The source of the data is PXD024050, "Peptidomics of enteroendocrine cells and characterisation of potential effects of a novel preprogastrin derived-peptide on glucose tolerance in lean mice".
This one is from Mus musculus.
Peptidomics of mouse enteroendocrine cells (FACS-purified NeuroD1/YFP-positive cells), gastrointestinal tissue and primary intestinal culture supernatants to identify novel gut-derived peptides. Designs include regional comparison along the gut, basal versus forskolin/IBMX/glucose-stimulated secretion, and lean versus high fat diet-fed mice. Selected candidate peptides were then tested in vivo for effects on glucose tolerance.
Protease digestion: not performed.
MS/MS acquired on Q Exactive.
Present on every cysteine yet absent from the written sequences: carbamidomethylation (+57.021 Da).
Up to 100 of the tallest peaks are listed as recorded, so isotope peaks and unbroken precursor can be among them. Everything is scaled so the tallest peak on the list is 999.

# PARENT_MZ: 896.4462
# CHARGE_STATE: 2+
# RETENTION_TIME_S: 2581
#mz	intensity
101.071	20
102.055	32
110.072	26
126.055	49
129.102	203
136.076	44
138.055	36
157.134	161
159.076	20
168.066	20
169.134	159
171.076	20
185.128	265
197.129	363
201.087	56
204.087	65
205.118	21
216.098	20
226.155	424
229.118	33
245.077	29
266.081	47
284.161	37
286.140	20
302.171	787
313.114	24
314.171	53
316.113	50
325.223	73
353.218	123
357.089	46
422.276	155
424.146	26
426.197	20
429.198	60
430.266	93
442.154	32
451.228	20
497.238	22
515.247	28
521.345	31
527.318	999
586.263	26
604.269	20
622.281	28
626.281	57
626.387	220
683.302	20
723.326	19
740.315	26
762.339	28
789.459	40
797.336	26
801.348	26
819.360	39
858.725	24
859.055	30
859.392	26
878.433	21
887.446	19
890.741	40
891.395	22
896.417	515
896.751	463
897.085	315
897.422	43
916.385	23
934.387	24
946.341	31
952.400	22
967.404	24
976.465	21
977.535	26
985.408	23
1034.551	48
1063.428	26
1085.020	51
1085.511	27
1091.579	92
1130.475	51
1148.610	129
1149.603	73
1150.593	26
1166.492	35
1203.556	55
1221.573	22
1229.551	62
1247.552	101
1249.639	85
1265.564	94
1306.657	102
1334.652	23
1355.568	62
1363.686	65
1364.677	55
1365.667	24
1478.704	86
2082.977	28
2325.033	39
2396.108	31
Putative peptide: LAEDGGTGGGSTYVPKPVS [confident]
Modifications: none | Elemental formula: C77H122N20O29 | Precursor mass error: +5.1 ppm | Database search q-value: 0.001 | Protein match: Eukaryotic translation initiation factor 4B (Eif4b, Q8BGD9) | Observed mass: 1790.878 Da | Residues whose order the peaks leave open: L1-A2, T7-G8, S11-T12, V18-S19
Assigned peaks:
mz,ion
102.055,imm E
136.076,imm Y
157.134,a(2)
159.076,internal GT
169.134,internal VP-CO
185.128,b(2)
197.129,internal VP
201.087,internal AE
205.118,y(2)
216.098,internal GGT
226.155,internal PK
245.077,internal ED
284.161,y(3)-H2O
302.171,y(3)
314.171,b(3)
316.113,internal AED
325.223,internal VPK
422.276,internal VPKP
429.198,b(4)
430.266,y(4)
527.318,y(5)
626.281,b(7)-H2O
626.387,y(6)
683.302,b(8)-H2O
740.315,b(9)-H2O
789.459,y(7)
797.336,b(10)-H2O
887.446,parent-H2O²⁺
977.535,y(9)
1034.551,y(10)
1091.579,y(11)
1166.492,b(13)
1247.552,b(14)-H2O
1249.639,y(13)
1265.564,b(14)
1306.657,y(14)
1363.686,y(15)
1478.704,y(16)